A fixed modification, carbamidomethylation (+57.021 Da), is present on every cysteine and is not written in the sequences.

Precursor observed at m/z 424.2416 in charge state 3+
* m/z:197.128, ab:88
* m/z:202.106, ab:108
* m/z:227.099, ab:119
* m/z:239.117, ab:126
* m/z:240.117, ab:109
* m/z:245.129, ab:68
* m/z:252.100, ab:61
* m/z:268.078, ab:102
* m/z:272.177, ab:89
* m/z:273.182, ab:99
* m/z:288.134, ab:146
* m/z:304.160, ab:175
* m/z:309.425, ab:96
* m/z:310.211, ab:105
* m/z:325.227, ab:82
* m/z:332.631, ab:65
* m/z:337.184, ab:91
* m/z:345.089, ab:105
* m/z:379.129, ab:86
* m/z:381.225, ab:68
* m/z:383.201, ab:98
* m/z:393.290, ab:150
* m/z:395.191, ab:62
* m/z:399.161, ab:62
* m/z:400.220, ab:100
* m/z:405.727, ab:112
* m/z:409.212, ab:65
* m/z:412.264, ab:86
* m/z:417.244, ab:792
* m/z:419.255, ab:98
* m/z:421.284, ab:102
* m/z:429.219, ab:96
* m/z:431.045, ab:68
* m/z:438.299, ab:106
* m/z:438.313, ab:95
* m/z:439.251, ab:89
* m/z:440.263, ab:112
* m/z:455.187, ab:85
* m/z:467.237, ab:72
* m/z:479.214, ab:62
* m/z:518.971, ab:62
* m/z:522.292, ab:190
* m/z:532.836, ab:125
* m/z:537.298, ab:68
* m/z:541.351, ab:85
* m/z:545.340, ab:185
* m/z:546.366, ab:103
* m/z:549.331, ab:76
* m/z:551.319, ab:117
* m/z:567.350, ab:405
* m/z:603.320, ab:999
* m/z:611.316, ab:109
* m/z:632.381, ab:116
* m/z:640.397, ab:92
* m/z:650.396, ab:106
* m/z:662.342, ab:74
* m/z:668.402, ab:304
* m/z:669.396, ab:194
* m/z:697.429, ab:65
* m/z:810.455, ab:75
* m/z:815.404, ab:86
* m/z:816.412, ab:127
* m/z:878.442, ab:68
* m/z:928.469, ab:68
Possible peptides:
1) KPVLETWLER, firm, 99%
Calculated monoisotopic mass: 1269.7081 Da
Mass error: -4.0 ppm
Share of listed intensity explained: 41%
Backbone bonds with an ion: 6 of 9
From protein: UPF0114 protein CCNA_01088 (CCNA_01088, A0A0H3C751)
Residues the ladder does not order: K1-V3, E9-R10
Matched peaks: y2 = 304.160, y3 = 417.244, y4 = 603.320, b3 = 325.227, b4 = 438.313, b5 = 567.350, b6 = 668.402, y3-NH3 = 400.220, y6-H2O = 815.404, b4-NH3 = 421.284, b5-H2O = 549.331, b6-H2O = 650.396, internal-PVL = 310.211

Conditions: This sample is of Caulobacter vibrioides NA1000 origin. Experimental condition: strain: NA1000; material: whole cells. Digested with trypsin. Measured on timsTOF Pro.